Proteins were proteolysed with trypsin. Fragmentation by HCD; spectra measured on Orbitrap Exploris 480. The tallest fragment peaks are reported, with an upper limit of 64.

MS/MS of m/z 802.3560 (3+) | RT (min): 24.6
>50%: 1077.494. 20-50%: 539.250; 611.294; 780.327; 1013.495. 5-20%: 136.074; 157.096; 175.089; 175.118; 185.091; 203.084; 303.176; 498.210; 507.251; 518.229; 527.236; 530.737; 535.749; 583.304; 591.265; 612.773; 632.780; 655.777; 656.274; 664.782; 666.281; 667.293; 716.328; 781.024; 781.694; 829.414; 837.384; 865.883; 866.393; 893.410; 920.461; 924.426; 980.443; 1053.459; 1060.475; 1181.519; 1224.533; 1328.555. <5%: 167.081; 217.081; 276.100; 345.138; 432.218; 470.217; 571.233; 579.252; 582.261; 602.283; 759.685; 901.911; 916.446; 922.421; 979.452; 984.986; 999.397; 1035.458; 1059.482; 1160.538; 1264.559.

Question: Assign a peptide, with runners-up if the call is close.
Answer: {"MAASHLPESEQM[Oxidation]PSLNSM[Oxidation]EQR": "near certain, 99%"}

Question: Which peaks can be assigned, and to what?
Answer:
175.118  y(1)
303.176  y(2)
432.218  y(3)
579.252  y(4)
666.281  y(5)
780.327  y(6)
893.410  y(7)
980.443  y(8)
1077.494  y(9)
539.250  y(9)²⁺
1224.533  y(10)
612.773  y(10)²⁺
203.084  b(2)
498.210  b(5)
611.294  b(6)
837.384  b(8)
924.426  b(9)
1053.459  b(10)
527.236  b(10)²⁺
1181.519  b(11)
591.265  b(11)²⁺
1328.555  b(12)
664.782  b(12)²⁺
602.283  y(5)-CH4SO
716.328  y(6)-CH4SO
829.414  y(7)-CH4SO
916.446  y(8)-CH4SO
1013.495  y(9)-CH4SO
1059.482  y(9)-H2O
1060.475  y(9)-NH3
507.251  y(9)-CH4SO²⁺
530.737  y(9)-NH3²⁺
1160.538  y(10)-CH4SO
1035.458  b(10)-H2O
518.229  b(10)-H2O²⁺
582.261  b(11)-H2O²⁺
1264.559  b(12)-CH4SO
655.777  b(12)-H2O²⁺
656.274  b(12)-NH3²⁺
175.089  a(2)
470.217  a(5)
781.024  precursor-CH4SO³⁺
157.096  internal PS-CO
167.081  internal PS-H2O
185.091  internal PS
217.081  internal ES
276.100  internal QM[Oxidation]
345.138  internal SEQ
571.233  internal PESEQ